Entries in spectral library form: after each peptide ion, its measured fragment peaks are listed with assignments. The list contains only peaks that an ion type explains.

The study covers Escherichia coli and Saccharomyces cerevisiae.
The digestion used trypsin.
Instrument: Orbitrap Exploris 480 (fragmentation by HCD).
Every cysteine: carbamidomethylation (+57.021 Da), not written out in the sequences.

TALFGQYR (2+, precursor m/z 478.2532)
<pre>
[120.081,15%] Imm-F
[145.097,74%] a2
[173.092,71%] b2
[175.119,22%] y1
[286.177,11%] b3
[321.154,5%] y2-NH3
[333.156,4%] internal FGQ
[523.262,63%] y4
[653.307,4%] y5-NH3
[670.330,100%] y5
[783.413,61%] y6
[854.449,8%] y7
</pre>
Assignment confidence: almost certain